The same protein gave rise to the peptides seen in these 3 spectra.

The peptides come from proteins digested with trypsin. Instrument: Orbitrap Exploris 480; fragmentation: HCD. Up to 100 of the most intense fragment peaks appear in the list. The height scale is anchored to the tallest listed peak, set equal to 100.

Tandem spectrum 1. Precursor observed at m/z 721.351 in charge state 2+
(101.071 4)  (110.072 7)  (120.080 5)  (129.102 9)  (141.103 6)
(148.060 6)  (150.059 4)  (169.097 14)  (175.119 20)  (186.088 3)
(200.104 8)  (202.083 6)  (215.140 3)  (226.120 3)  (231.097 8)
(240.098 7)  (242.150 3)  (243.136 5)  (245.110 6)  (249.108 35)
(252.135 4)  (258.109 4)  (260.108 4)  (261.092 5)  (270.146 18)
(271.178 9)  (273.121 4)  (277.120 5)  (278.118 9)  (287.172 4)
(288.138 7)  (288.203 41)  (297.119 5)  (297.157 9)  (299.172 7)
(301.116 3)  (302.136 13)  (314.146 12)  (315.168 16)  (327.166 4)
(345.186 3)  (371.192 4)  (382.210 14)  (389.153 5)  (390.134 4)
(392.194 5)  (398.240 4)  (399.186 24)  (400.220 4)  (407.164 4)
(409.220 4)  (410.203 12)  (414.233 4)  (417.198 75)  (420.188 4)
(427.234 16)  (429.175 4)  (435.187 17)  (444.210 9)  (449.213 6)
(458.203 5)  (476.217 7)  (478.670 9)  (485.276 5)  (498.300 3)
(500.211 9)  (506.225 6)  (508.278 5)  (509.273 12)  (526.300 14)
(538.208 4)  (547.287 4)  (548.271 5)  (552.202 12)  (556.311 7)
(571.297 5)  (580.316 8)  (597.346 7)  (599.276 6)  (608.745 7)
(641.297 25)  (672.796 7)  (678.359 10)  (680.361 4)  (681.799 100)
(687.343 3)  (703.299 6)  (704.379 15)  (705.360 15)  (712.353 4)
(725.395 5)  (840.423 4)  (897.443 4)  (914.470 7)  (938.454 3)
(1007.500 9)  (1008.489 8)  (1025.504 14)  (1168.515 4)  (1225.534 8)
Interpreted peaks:
  148.060 y1
  249.108 y2
  417.198 y4
  200.104 b2
  314.146 b3
  427.234 b4
  526.300 b5
  725.395 b7
  840.423 b8
  897.443 b9
  1025.504 b10
  231.097 y2-H2O
  302.136 y3-H2O
  399.186 y4-H2O
  297.119 b3-NH3
  409.220 b4-H2O
  410.203 b4-NH3
  509.273 b5-NH3
  580.316 b6-NH3
  1007.500 b10-H2O
  101.071 a1
  252.135 internal-PAT-H2O
  270.146 internal-PAT
  297.157 internal-QPA
  299.172 internal-ANI
  301.116 internal-QDG
  398.240 internal-ANIV
  429.175 internal-QDGQ
Interpretation: QANIVAQDGQPATE
Confidence: almost certain, 99%

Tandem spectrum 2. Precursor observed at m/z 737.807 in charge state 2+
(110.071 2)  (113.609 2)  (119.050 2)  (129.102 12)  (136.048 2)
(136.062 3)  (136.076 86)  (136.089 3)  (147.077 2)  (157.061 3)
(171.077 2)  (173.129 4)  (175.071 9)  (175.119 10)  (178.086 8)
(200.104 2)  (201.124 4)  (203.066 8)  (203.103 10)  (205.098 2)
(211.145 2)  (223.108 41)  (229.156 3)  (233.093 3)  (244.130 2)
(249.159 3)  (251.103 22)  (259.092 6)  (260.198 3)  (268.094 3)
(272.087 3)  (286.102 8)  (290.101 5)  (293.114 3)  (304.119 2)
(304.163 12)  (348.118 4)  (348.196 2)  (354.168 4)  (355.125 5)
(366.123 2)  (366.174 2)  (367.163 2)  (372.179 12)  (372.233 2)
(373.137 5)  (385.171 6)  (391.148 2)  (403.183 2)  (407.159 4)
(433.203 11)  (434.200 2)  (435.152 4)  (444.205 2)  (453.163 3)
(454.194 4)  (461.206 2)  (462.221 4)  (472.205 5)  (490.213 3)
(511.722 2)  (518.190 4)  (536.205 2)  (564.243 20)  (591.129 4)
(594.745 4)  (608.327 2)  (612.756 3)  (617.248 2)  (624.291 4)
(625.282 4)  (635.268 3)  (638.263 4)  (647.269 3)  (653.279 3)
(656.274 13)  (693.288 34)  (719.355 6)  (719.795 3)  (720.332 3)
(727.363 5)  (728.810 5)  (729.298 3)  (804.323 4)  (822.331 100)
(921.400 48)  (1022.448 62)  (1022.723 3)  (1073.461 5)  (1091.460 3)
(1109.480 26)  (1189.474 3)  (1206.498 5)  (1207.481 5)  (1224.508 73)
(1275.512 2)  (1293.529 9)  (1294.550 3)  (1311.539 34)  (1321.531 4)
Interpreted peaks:
  175.119 y1
  304.163 y2
  433.203 y3
  564.243 y4
  693.288 y5
  822.331 y6
  921.400 y7
  461.206 y7++
  1022.448 y8
  511.722 y8++
  1109.480 y9
  1224.508 y10
  612.756 y10++
  1311.539 y11
  656.274 y11++
  251.103 b2
  453.163 b4
  653.279 b6
  804.323 y6-H2O
  1091.460 y9-H2O
  1206.498 y10-H2O
  1207.481 y10-NH3
  1293.529 y11-H2O
  647.269 y11-H2O++
  233.093 b2-H2O
  348.118 b3-H2O
  435.152 b4-H2O
  536.205 b5-H2O
  635.268 b6-H2O
  223.108 a2
  625.282 a6
  729.298 parent-NH3++
  173.129 internal-TV-CO
  175.071 internal-SN(+0.98)-CO
  201.124 internal-TV
  203.066 internal-SN(+0.98)
  259.092 internal-EE
  272.087 internal-SN(+0.98)S-H2O
  290.101 internal-SN(+0.98)S
  391.148 internal-SN(+0.98)ST
  403.183 internal-N(+0.98)STV
  136.076 imm(Y)
Interpretation: YSN(+0.98)STVEEMEER
Confidence: almost certain, 99%

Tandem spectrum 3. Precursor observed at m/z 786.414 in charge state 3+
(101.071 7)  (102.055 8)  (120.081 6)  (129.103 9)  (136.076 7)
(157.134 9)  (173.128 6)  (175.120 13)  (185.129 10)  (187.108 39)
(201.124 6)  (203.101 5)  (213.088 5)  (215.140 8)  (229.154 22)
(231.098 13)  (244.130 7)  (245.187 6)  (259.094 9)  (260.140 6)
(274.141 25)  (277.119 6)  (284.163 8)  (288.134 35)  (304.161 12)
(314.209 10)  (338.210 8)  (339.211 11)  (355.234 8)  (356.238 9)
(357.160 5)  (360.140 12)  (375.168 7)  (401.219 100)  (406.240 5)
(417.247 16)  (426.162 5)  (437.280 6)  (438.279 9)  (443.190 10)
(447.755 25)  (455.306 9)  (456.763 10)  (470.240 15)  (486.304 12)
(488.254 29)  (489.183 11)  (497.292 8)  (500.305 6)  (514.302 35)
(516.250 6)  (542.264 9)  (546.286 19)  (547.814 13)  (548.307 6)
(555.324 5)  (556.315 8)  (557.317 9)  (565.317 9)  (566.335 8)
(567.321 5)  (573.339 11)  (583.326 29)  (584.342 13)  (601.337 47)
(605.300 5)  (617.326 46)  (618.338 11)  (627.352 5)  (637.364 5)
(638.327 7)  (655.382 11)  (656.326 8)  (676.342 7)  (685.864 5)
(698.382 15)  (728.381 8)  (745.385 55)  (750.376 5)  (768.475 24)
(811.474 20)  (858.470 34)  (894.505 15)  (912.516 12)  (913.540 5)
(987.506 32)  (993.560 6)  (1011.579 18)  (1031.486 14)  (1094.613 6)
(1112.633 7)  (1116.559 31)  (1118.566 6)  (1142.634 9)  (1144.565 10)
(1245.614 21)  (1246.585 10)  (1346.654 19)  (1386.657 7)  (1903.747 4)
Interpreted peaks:
  175.120 y1
  304.161 y2
  417.247 y3
  546.286 y4
  617.326 y5
  745.385 y6
  858.470 y7
  987.506 y8
  1116.559 y9
  1245.614 y10
  1346.654 y11
  185.129 b2
  455.306 b5
  584.342 b6
  698.382 b7
  811.474 b8
  406.240 b8++
  912.516 b9
  456.763 b9++
  1011.579 b10
  1112.633 b11
  685.864 b13++
  750.376 b14++
  437.280 b5-H2O
  438.279 b5-NH3
  566.335 b6-H2O
  567.321 b6-NH3
  284.163 b6-NH3++
  894.505 b9-H2O
  447.755 b9-H2O++
  993.560 b10-H2O
  497.292 b10-H2O++
  1094.613 b11-H2O
  547.814 b11-H2O++
  548.307 b11-NH3++
  157.134 a2
  173.128 internal-TV-CO
  201.124 internal-TV
  213.088 internal-TE-H2O
  215.140 internal-IT
  231.098 internal-TE
  259.094 internal-EE
  314.209 internal-ITV
  360.140 internal-TEE
  489.183 internal-TEEE
  101.071 imm(Q)
  102.055 imm(E)
Interpretation: AIAKAENITVTEEEIQAEIER
Confidence: almost certain, 99%

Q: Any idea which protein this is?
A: Trigger factor (tig, A0A1M6IYP4, Desulfofundulus thermosubterraneus).

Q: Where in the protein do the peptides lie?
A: YSNSTVEEMEER (336-347), AIAKAENITVTEEEIQAEIER (364-384), QANIVAQDGQPATE (425-438).

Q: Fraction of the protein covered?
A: 47 of 438 residues covered (11%).